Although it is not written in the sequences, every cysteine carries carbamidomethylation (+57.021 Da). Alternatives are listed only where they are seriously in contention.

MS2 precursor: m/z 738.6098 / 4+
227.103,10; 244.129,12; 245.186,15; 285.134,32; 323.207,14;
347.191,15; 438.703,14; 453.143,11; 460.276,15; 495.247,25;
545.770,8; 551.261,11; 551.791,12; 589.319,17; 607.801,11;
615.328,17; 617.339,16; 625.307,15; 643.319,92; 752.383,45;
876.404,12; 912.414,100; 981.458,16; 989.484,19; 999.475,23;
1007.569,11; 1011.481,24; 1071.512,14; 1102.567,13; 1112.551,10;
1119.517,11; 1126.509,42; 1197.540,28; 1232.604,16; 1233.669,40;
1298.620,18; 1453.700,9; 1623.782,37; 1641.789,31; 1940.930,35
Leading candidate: FHSTGLPPKPEFDTSLADVCYELAEK, probability 0.90
PTMs: only the fixed ones
Elemental formula: C133H199N31O43S
Calculated mass: 2950.4059 Da
Precursor mass error: +1.4 ppm
Cleavages seen: 12 of 25
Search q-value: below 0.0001
Species: Sordaria macrospora
Precursor neutral mass: 2950.410 Da
Order not fixed by the main ion series: F1-H2, S3-L6, P7-D13, T14-S15, A24-K26
Labelled peaks:
227.103,10 "internal PE"; 244.129,12 "?"; 245.186,15 "?"; 285.134,32 "b2"; 323.207,14 "internal PPK";
347.191,15 "y3"; 438.703,14 "?"; 453.143,11 "internal CYE"; 460.276,15 "y4"; 495.247,25 "?";
545.770,8 "?"; 551.261,11 "?"; 551.791,12 "?"; 589.319,17 "y5"; 607.801,11 "?";
615.328,17 "a6"; 617.339,16 "?"; 625.307,15 "b6-H2O"; 643.319,92 "b6"; 752.383,45 "y6";
876.404,12 "?"; 912.414,100 "y7"; 981.458,16 "?"; 989.484,19 "?"; 999.475,23 "?";
1007.569,11 "?"; 1011.481,24 "y8"; 1071.512,14 "?"; 1102.567,13 "?"; 1112.551,10 "?";
1119.517,11 "?"; 1126.509,42 "y9"; 1197.540,28 "y10"; 1232.604,16 "?"; 1233.669,40 "?";
1298.620,18 "?"; 1453.700,9 "b13"; 1623.782,37 "b15-H2O"; 1641.789,31 "b15"; 1940.930,35 "b18"

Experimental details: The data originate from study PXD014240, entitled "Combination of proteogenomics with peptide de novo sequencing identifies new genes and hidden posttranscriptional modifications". The sample under study is from Sordaria macrospora. Experimental condition: strain: R19027 (wild type); genotype: wild type; genome: PRJNA391581; material: mycelium; time: 7 days; medium: BMM liquid medium; method: trypsin digestion, pH 8. Digestion protease: trypsin.